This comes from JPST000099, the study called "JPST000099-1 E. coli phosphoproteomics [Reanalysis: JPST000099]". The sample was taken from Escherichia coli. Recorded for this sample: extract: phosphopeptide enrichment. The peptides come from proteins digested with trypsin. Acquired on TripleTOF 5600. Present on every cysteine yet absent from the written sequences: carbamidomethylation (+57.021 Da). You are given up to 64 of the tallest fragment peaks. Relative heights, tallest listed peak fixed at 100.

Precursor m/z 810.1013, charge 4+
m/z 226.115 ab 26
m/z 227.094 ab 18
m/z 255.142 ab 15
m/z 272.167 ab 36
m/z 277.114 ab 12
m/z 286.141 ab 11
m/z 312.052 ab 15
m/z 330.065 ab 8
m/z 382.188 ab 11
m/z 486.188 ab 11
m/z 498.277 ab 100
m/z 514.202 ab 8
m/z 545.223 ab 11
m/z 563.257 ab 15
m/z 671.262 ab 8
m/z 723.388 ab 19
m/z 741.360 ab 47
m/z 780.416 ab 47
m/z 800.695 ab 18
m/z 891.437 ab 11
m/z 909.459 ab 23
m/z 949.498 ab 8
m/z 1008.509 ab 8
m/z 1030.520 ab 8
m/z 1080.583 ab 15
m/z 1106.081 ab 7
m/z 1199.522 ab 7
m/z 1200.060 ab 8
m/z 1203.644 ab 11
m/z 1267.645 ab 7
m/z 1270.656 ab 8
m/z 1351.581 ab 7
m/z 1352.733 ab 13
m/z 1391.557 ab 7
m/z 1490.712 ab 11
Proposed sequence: SAAGFEPVPECS(+79.97)DGAIHS(+79.97)WAVEGPQPEPR (confidence 0.45) / S(+79.97)AAGFEPVPECSDGAIHS(+79.97)WAVEGPQPEPR (confidence 0.10) / S(+79.97)AAGFEPVPECS(+79.97)DGAIHSWAVEGPQPEPR (confidence 0.05)
Positional isomers that this scan does not fully resolve.
Interpreted peaks (best match): 382.19 (y7-NH3(2+)), 498.28 (y4), 563.26 (b6), 723.39 (y6), 741.36 (b8-H2O), 780.42 (y7), 891.44 (y8-H2O), 909.46 (y8), 1008.51 (y9)